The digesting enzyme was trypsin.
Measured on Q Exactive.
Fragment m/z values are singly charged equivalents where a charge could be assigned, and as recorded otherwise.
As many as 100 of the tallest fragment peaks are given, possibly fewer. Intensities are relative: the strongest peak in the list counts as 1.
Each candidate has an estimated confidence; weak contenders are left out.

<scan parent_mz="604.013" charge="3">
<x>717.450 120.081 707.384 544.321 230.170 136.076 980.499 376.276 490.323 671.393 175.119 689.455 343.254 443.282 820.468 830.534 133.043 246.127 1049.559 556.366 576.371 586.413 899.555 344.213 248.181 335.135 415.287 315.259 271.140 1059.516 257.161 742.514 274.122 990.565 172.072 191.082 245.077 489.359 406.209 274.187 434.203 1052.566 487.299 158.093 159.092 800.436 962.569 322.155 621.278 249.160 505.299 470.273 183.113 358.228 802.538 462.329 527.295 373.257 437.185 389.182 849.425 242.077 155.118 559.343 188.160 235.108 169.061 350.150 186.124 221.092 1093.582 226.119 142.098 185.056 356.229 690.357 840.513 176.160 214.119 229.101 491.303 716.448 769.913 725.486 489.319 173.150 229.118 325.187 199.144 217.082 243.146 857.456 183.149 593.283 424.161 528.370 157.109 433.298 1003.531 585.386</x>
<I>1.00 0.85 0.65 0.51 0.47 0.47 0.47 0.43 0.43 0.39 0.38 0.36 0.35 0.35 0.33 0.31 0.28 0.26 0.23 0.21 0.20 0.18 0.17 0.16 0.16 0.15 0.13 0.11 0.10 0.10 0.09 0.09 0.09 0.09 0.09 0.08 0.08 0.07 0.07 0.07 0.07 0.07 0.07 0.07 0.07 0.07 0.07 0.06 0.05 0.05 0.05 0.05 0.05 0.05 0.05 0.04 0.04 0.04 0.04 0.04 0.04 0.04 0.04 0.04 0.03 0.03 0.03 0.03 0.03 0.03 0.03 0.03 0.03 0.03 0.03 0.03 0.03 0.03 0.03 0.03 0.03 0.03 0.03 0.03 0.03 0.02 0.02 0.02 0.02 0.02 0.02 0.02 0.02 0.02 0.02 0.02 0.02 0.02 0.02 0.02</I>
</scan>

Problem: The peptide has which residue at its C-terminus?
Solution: Arginine, symbol R.

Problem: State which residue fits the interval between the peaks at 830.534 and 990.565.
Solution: The interval measures 160.031 and matches cysteine (C) with carbamidomethylation, residue mass 160.031.

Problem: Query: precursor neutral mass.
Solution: 1809.017 Da [(m/z − 1.00728) × 3].

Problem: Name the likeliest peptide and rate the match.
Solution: (tmt)-LFNLLC(cam)LYGNVVR [firm]

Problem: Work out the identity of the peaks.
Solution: 120.081 [immonium F], 133.043 [immonium C(cam)], 136.076 [immonium Y], 157.109 [y1-18], 158.093 [y1-17], 172.072 [int(GN)], 175.119 [y1], 186.124 [int(NV-28)], 199.144 [int(VV)], 214.119 [int(NV)], 221.092 [int(YG)], 230.170 [whole tag], 246.127 [int(LC(cam)-28)], 257.161 [y2-17], 271.140 [int(GNV)], 274.122 [int(LC(cam))], 274.187 [y2], 315.259 [a1], 335.135 [int(YGN)], 343.254 [b1], 356.229 [y3-17], 373.257 [y3], 434.203 [int(YGNV)], 437.185 [int(C(cam)LY)], 462.329 [a2], 470.273 [y4-17], 487.299 [y4], 490.323 [b2], 527.295 [y5-17], 544.321 [y5], 576.371 [a3], 689.455 [a4], 690.357 [y6-17], 707.384 [y6], 717.450 [b4], 802.538 [a5], 820.468 [y7], 830.534 [b5], 962.569 [a6], 980.499 [y8], 990.565 [b6], 1093.582 [y9]

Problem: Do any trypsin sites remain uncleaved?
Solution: Count: 0.